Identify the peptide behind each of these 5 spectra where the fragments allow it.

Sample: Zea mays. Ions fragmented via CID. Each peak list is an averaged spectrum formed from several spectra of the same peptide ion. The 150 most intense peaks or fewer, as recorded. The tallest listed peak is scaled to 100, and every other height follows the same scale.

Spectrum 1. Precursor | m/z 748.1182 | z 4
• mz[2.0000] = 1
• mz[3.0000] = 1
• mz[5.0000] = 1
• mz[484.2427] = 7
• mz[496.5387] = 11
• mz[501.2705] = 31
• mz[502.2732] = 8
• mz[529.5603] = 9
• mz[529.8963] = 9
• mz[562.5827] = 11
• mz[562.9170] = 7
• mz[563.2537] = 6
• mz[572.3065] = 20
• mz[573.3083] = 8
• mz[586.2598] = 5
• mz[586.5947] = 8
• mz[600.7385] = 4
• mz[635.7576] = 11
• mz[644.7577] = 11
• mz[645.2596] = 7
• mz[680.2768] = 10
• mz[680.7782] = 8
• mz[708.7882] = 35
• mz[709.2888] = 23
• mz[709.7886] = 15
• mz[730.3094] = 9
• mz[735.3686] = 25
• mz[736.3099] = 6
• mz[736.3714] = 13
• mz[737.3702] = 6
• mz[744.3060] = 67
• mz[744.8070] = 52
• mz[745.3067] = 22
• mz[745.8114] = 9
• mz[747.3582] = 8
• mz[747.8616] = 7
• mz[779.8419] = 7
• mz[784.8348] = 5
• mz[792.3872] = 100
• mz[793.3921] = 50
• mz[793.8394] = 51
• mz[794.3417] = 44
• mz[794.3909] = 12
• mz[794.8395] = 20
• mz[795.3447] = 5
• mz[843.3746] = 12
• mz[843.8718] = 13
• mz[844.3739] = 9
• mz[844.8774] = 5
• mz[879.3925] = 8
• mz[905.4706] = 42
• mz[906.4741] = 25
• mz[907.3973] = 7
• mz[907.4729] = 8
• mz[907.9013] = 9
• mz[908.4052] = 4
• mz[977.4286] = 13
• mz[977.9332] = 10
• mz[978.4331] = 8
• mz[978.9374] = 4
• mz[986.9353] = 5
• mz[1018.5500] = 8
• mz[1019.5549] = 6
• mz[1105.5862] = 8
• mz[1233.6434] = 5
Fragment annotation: y5 501.2705, y6 572.3065, y7 735.3686, y8 792.3872, y9 905.4706, y10 1018.5500, y11 1105.5862, y13 1233.6434, b13(2+) 644.7577, b14(2+) 680.2768, b15(2+) 708.7882, b16(2+) 744.3060, b16(3+) 496.5387, b17(2+) 793.8394, b17(3+) 529.5603, b18(2+) 843.3746, b18(3+) 562.5827, b19(3+) 586.2598, b20(2+) 907.3973, y5-NH3 484.2427, b13-H2O(2+) 635.7576, b17-H2O(2+) 784.8348, b22-H2O(2+) 977.4286, y5 isotope 502.2732, b17(3+) isotope 529.8963, b18(3+) isotope 562.9170, b18(3+) 2nd isotope 563.2537, y6 isotope 573.3083, b19(3+) isotope 586.5947, b13(2+) isotope 645.2596, b14(2+) isotope 680.7782, b15(2+) isotope 709.2888, b15(2+) 2nd isotope 709.7886, y7 isotope 736.3714, y7 2nd isotope 737.3702, b16(2+) isotope 744.8070, b16(2+) 2nd isotope 745.3067, b16(2+) 3rd isotope 745.8114, y8 isotope 793.3921, b17(2+) isotope 794.3417, y8 2nd isotope 794.3909, b17(2+) 2nd isotope 794.8395, b17(2+) 3rd isotope 795.3447, b18(2+) isotope 843.8718, b18(2+) 2nd isotope 844.3739, b18(2+) 3rd isotope 844.8774, y9 isotope 906.4741, y9 2nd isotope 907.4729, b20(2+) isotope 907.9013, b20(2+) 2nd isotope 908.4052, b22-H2O(2+) isotope 977.9332, b22-H2O(2+) 2nd isotope 978.4331, b22-H2O(2+) 3rd isotope 978.9374, y10 isotope 1019.5549
Top hit: DHDGHGTHTASTAAGAVVAGASLLGYAPGTAR
Certainty: 0.90
Bond coverage: 15 of 31

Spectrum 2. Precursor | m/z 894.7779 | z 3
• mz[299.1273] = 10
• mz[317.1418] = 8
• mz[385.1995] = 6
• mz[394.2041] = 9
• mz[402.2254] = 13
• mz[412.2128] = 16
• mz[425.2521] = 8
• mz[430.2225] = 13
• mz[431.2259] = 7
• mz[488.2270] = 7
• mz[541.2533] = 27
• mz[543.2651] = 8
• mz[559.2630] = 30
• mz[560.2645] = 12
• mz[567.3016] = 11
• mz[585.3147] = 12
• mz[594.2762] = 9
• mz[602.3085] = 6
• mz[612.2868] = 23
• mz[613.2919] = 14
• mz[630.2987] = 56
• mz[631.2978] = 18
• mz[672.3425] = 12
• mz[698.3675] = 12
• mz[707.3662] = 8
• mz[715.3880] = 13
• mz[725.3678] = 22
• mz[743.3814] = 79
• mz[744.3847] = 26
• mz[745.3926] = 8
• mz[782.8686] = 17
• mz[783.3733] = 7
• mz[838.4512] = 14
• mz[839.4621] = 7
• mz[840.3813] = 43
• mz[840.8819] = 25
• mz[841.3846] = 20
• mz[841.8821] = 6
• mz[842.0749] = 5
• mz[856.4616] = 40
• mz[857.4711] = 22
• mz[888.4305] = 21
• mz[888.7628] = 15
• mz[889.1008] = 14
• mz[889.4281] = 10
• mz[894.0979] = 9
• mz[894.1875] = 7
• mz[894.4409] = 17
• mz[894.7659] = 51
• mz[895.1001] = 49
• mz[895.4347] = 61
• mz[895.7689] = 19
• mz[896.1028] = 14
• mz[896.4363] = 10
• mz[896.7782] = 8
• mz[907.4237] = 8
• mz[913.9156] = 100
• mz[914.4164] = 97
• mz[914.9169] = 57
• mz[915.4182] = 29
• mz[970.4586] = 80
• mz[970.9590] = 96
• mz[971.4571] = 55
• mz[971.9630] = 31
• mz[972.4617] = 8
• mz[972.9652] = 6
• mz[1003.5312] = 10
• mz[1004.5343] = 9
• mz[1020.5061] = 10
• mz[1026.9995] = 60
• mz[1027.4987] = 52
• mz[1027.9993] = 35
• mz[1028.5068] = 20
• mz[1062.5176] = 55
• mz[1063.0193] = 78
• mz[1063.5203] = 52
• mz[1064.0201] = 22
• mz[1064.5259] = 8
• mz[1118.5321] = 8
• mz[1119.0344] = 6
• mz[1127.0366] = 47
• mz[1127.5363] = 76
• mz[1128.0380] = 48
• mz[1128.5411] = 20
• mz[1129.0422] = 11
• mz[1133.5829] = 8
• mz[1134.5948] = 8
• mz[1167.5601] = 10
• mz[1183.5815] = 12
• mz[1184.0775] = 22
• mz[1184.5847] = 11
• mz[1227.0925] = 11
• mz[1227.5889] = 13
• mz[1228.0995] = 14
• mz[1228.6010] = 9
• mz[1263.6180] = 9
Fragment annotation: y3 425.2521, y7 907.4237, y8 1020.5061, y9 1133.5829, y9(2+) 567.3016, y13(2+) 782.8686, y14(2+) 840.3813, y15(2+) 913.9156, y16(2+) 970.4586, y17(2+) 1026.9995, y18(2+) 1062.5176, y19(2+) 1127.0366, y20(2+) 1183.5815, y21(2+) 1227.0925, y22(3+) 842.0749, b4 317.1418, b5 430.2225, b6 559.2630, b7 630.2987, b8 743.3814, b9 856.4616, b10 1003.5312, b4-H2O 299.1273, b5-H2O 412.2128, b6-H2O 541.2533, b7-H2O 612.2868, b8-H2O 725.3678, b9-H2O 838.4512, a5 402.2254, a7 602.3085, a8 715.3880, p(3+) 894.7659, internal-DGVI 385.1995, b5 isotope 431.2259, b6 isotope 560.2645, b7-H2O isotope 613.2919, b7 isotope 631.2978, b8 isotope 744.3847, b8 2nd isotope 745.3926, y13(2+) isotope 783.3733, b9-H2O isotope 839.4621, y14(2+) isotope 840.8819, y14(2+) 2nd isotope 841.3846, y14(2+) 3rd isotope 841.8821, b9 isotope 857.4711, p(3+) isotope 895.1001, p(3+) 2nd isotope 895.4347, p(3+) 3rd isotope 895.7689, y15(2+) isotope 914.4164, y15(2+) 2nd isotope 914.9169, y15(2+) 3rd isotope 915.4182, y16(2+) isotope 970.9590, y16(2+) 2nd isotope 971.4571, y16(2+) 3rd isotope 971.9630, b10 isotope 1004.5343, y17(2+) isotope 1027.4987, y17(2+) 2nd isotope 1027.9993, y17(2+) 3rd isotope 1028.5068, y18(2+) isotope 1063.0193, y18(2+) 2nd isotope 1063.5203, y18(2+) 3rd isotope 1064.0201, y19(2+) isotope 1127.5363, y19(2+) 2nd isotope 1128.0380, y19(2+) 3rd isotope 1128.5411, y9 isotope 1134.5948, y20(2+) isotope 1184.0775, y20(2+) 2nd isotope 1184.5847, y21(2+) isotope 1227.5889, y21(2+) 2nd isotope 1228.0995, y21(2+) 3rd isotope 1228.6010
Top hit: ASASLEALIFDC(+57.02)DGVILESEHLHR
Certainty: 0.99
Bond coverage: 14 of 23

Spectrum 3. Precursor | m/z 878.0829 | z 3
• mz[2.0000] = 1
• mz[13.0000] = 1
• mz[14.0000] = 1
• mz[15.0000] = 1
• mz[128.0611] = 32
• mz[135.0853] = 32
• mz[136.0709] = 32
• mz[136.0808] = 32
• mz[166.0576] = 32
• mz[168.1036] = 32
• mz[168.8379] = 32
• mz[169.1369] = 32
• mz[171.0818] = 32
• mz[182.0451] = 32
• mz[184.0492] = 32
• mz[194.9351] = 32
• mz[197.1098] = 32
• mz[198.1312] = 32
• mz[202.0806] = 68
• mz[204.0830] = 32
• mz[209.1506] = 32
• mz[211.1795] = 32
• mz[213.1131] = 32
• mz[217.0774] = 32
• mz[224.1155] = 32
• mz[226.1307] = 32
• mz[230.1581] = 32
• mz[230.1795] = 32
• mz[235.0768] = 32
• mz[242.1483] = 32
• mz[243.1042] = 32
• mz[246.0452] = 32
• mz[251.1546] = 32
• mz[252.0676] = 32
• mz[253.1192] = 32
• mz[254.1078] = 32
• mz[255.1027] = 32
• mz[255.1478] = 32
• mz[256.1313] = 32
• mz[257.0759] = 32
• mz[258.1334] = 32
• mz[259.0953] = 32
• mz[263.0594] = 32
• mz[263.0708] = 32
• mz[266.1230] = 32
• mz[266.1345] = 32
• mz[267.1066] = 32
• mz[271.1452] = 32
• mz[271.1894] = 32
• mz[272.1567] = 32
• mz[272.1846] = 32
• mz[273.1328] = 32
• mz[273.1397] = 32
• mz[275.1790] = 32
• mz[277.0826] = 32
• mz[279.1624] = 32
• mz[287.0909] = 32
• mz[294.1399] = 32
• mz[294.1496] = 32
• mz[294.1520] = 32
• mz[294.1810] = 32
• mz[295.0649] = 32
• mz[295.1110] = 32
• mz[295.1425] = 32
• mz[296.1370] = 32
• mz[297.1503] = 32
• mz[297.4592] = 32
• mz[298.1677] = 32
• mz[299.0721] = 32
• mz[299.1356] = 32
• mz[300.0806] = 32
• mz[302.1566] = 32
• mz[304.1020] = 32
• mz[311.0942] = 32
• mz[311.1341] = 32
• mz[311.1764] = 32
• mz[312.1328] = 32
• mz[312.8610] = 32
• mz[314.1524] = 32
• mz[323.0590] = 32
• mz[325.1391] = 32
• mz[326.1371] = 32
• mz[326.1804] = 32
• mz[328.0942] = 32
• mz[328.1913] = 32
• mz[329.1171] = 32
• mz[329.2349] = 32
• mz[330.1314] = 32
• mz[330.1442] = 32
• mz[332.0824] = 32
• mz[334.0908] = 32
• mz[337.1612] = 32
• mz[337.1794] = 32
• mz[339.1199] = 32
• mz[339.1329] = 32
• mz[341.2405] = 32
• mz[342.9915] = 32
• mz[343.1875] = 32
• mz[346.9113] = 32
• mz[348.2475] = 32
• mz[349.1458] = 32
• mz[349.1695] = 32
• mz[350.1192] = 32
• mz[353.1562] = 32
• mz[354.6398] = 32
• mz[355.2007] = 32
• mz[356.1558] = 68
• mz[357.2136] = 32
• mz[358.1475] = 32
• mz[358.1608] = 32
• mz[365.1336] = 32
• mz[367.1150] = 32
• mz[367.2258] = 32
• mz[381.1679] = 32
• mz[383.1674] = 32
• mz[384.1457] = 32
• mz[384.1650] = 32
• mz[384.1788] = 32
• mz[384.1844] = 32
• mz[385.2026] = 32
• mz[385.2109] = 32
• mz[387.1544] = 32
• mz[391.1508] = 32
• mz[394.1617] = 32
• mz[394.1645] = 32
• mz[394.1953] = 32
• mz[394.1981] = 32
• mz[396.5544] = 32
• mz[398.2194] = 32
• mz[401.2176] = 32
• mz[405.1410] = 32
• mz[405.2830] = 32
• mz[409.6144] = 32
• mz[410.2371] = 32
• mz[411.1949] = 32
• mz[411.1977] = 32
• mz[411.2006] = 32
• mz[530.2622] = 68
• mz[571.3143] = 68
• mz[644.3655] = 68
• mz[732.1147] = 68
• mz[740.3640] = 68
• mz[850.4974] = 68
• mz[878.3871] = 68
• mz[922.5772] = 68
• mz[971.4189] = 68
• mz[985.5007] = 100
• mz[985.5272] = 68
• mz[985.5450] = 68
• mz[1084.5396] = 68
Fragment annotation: y2 294.1496, y3(2+) 197.1098, y4 530.2622, y9 985.5007, y10 1084.5396, b4-H2O 326.1371, b5-H2O 383.1674, b5-NH3 384.1457
Top hit: ASANGVDM(+15.99)SDAIASNGAVAGDVLHVM(+15.99)K
Certainty: 0.60
Runners-up: none of these [0.40]

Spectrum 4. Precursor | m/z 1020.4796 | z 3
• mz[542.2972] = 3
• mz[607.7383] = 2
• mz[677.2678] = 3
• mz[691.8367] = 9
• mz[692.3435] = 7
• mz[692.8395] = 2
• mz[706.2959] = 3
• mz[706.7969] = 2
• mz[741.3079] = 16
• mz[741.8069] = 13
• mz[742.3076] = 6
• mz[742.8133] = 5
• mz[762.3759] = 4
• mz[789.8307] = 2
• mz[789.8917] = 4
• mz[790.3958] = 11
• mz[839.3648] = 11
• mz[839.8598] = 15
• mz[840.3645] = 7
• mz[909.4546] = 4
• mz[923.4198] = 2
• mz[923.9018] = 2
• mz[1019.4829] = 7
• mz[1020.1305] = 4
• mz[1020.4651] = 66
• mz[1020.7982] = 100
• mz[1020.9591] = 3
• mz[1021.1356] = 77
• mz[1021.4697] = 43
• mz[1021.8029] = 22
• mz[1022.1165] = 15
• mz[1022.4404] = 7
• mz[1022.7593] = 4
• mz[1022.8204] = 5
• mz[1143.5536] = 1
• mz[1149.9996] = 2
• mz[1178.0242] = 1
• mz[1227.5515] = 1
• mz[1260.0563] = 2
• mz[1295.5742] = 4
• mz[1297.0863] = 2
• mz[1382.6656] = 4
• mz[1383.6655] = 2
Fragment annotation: y6 542.2972, y8 762.3759, y9 909.4546, y11 1143.5536, y14 1382.6656, y14(2+) 691.8367, y16(2+) 789.8917, b14(2+) 677.2678, b16(2+) 741.3079, b17(2+) 789.8307, b18(2+) 839.3648, b20(2+) 923.4198, b25(2+) 1178.0242, p(3+) 1020.4651, y14(2+) isotope 692.3435, y14(2+) 2nd isotope 692.8395, b16(2+) isotope 741.8069, b16(2+) 2nd isotope 742.3076, b16(2+) 3rd isotope 742.8133, b18(2+) isotope 839.8598, b18(2+) 2nd isotope 840.3645, p(3+) isotope 1020.7982, p(3+) 2nd isotope 1021.1356, p(3+) 3rd isotope 1021.4697, y14 isotope 1383.6655
Top hit: DTEGHGTHTSSTAAGAPVPAASFFGYAPGAAR
Certainty: 0.90
Bond coverage: 10 of 31

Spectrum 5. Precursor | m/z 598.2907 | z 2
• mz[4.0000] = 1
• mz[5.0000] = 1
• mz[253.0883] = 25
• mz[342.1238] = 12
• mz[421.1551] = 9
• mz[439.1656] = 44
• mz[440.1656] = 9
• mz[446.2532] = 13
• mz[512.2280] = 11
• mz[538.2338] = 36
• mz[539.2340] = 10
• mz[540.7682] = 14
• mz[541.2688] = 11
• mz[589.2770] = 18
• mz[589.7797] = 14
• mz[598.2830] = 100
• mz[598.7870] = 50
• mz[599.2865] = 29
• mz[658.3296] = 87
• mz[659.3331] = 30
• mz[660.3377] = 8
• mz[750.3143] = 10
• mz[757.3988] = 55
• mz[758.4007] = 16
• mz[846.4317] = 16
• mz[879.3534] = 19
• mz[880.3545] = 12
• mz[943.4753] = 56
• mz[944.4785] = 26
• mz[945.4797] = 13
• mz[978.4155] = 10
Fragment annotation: y4 446.2532, y6 658.3296, y7 757.3988, y8 943.4753, y9(2+) 540.7682, b2 253.0883, b3 439.1656, b4 538.2338, b6 750.3143, b7 879.3534, b8 978.4155, b3-H2O 421.1551, p-H2O(2+) 589.2770, p(2+) 598.2830, internal-PDE 342.1238, internal-PDEVA 512.2280, b3 isotope 440.1656, b4 isotope 539.2340, y9(2+) isotope 541.2688, p-H2O(2+) isotope 589.7797, p(2+) isotope 598.7870, p(2+) 2nd isotope 599.2865, y6 isotope 659.3331, y6 2nd isotope 660.3377, y7 isotope 758.4007, b7 isotope 880.3545, y8 isotope 944.4785, y8 2nd isotope 945.4797
Top hit: DHWVPDEVAK
Certainty: 0.99
Bond coverage: 7 of 9